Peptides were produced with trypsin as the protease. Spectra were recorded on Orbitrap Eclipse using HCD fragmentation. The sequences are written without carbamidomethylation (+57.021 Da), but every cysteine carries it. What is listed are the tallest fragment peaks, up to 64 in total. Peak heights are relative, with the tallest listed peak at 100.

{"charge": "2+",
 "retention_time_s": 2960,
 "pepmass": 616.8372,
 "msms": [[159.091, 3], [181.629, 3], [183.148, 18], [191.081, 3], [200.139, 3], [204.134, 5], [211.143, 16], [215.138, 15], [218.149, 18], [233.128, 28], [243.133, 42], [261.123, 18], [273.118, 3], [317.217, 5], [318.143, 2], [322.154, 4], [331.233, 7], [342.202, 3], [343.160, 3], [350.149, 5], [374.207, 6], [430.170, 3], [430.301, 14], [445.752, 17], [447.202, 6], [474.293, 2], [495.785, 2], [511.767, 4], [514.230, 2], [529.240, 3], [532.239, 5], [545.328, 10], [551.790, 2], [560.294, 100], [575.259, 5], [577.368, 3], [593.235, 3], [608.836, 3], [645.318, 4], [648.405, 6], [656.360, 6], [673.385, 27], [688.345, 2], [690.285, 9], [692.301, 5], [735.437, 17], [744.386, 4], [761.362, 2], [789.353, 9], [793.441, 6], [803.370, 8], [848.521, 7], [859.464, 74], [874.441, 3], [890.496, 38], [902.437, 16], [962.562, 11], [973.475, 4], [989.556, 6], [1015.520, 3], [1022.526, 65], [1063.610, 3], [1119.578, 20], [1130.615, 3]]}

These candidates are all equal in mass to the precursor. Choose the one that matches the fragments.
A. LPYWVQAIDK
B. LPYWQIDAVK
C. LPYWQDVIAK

Chosen: C (LPYWQDVIAK). For the b and y ions, the match counts are 8 for A, 11 for B and 15 for C.

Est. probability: 99%
Fragment assignments: y2 (218.149), y3 (331.233), y4 (430.301), y5 (545.328), y6 (673.385), y7 (859.464), y8 (1022.526), y8 2+ (511.767), y9 (1119.578), b2 (211.143), b3 (374.207), b5 (688.345), b6 (803.370), b7 (902.437), b8 (1015.520), y2-H2O (200.139), y6-NH3 (656.360), a2 (183.148), a7 (874.441), int. PY-CO (233.128), int. PY (261.123), int. YW-CO (322.154), int. QDV (343.160), int. YW (350.149), int. WQD (430.170), int. PYW (447.202), int. WQDV (529.240), int. PYWQ (575.259), int. YWQD (593.235), int. PYWQD (690.285), int. PYWQDV (789.353), imm(W) (159.091)